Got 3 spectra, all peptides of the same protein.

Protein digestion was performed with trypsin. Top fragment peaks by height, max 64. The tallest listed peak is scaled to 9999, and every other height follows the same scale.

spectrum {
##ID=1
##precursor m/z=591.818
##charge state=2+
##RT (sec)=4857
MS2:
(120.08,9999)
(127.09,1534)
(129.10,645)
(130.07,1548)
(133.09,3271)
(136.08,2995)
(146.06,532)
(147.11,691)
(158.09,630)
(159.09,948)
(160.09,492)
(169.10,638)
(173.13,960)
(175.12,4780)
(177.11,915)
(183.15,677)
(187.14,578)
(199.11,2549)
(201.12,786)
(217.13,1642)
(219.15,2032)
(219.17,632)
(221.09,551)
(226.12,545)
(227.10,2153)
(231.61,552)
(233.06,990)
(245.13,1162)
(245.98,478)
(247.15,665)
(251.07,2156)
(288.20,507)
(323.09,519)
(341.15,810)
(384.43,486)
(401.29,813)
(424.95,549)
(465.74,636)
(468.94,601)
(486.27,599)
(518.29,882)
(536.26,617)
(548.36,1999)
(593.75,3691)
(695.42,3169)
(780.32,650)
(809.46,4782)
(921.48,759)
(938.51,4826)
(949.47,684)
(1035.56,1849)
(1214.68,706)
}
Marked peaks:
y1 175.12
y2 288.20
y3 401.29
y4 548.36
y5 695.42
y6 809.46
y7 938.51
y8 1035.56
y8++ 518.29
b2 245.13
y1-NH3 158.09
y7-NH3 921.48
a2 217.13
PE-CO internal 199.11
PE internal 227.10
PEN internal 341.15
imm(F) 120.08
Top hit: FPENFFLLR
Conf.: 0.99
Other candidates: none found

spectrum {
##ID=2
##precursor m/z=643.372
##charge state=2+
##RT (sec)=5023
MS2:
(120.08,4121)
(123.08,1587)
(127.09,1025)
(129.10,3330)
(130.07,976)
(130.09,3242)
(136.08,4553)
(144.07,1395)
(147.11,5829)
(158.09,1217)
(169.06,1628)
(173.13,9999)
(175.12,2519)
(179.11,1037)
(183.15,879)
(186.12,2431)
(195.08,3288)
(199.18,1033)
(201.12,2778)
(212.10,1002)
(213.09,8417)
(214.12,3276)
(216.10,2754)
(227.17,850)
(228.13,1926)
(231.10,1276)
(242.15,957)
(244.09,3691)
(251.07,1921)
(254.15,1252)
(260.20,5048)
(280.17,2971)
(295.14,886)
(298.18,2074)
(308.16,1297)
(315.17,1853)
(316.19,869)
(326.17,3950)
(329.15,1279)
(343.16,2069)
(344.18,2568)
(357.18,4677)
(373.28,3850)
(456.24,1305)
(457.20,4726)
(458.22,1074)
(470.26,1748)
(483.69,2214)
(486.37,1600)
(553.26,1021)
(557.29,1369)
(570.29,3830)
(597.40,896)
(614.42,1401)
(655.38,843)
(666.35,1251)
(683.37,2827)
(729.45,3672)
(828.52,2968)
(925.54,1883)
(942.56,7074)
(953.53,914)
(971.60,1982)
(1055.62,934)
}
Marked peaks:
y1 147.11
y2 260.20
y3 373.28
y4 486.37
y5 614.42
y6 729.45
y7 828.52
y8 942.56
b1 144.07
b2 231.10
b3 344.18
b4 458.22
b5 557.29
y1-H2O 129.10
y1-NH3 130.09
y5-NH3 597.40
y8-NH3 925.54
b2-H2O 213.09
b3-H2O 326.17
a3 316.19
SIN internal 315.17
NVD internal 329.15
VDQ internal 343.16
DQI internal 357.18
VDQI internal 456.24
NVDQ internal 457.20
DQII internal 470.26
Top hit: [Acetyl]-TSINVDQIILK
Conf.: 0.99
Other candidates: none found

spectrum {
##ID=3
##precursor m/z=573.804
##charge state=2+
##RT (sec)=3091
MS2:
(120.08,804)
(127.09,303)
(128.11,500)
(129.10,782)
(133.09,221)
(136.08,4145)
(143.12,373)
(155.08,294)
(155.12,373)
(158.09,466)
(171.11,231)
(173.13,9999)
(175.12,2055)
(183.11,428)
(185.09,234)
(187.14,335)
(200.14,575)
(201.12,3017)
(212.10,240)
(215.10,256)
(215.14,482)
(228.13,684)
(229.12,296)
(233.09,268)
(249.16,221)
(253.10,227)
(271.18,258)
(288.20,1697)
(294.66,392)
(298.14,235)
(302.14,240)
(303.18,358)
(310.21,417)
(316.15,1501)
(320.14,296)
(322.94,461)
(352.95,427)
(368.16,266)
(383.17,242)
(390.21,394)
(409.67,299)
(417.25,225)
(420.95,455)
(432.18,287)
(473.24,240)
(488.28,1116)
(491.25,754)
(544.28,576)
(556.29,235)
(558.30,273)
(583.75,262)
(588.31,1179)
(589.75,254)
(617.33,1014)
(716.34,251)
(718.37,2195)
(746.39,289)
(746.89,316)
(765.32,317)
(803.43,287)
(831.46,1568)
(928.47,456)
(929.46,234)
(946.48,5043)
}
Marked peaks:
y1 175.12
y2 288.20
y3 417.25
y4 488.28
y5 617.33
y6 718.37
y7 831.46
y8 946.48
b2 201.12
b3 316.15
y1-NH3 158.09
y2-NH3 271.18
y8-H2O 928.47
y8-NH3 929.46
b2-H2O 183.11
b3-H2O 298.14
a2 173.13
LT-CO internal 187.14
VD internal 215.10
LT internal 215.14
DL internal 229.12
TEA internal 302.14
Top hit: TVDLTEAEIR
Conf.: 0.99
Other candidates: none found

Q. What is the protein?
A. Serine/threonine-protein phosphatase (PTSG_06508, F2UG05, Salpingoeca rosetta).

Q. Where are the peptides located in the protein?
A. TSINVDQIILK (2-12), TVDLTEAEIR (24-33), FPENFFLLR (111-119).

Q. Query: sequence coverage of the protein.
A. Coverage = 30/310 residues = 10%.